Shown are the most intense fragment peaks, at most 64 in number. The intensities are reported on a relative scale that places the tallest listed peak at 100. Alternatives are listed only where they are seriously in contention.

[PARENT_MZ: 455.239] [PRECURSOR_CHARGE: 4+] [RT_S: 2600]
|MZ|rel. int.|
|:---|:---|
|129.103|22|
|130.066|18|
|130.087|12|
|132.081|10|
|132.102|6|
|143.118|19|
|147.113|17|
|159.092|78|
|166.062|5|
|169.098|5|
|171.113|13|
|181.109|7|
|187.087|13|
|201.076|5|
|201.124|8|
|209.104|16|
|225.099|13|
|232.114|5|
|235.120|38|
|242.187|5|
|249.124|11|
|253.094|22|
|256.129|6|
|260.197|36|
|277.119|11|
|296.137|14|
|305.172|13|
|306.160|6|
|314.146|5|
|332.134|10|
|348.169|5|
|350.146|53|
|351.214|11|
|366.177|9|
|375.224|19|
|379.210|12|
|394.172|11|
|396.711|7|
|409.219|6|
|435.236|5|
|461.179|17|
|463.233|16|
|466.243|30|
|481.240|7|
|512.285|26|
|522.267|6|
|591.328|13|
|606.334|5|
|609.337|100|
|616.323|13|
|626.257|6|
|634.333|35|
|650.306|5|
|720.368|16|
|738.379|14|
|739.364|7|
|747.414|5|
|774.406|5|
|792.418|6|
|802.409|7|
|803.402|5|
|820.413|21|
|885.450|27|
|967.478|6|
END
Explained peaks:
147.113,y1
260.197,y2
375.224,y3
512.285,y4
609.337,y5
305.172,y5++
738.379,y6
885.450,y7
171.113,b2
747.414,b8
129.103,y1-H2O
130.087,y1-NH3
242.187,y2-H2O
591.328,y5-H2O
720.368,y6-H2O
143.118,a2
169.098,internal PA
181.109,internal AH-CO
209.104,internal AH
225.099,internal HS
235.120,internal PH
249.124,internal FE-CO
253.094,internal HD
256.129,internal SPA
277.119,internal FE
296.137,internal AHS
350.146,internal PHD
366.177,internal HDL
379.210,internal GIAH
409.219,internal IAHS
463.233,internal PHDL
159.092,immonium W
Putative IDs: {"IGIAHSPAWFEPHDLK": "99%"}
PTMs: none; Calculated mass: 1816.9261 Da; Matched intensity: 68%; Backbone bonds with an ion: 9 of 15; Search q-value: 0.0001; Observed mass: 1816.927 Da; Residues whose order the peaks leave open: I1-G2, I3-A8

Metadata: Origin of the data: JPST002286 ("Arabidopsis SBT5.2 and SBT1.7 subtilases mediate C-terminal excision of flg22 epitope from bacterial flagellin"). Conditions of this sample: organism: Arabidopsis thaliana; strain: Columbia; material: submerged culture medium; genotype: wild type; medium: B5 liquid medium with 1% sucrose; extract: Lys-C/trypsin digest. The protease used was trypsin. Run on Q Exactive, fragmented with HCD.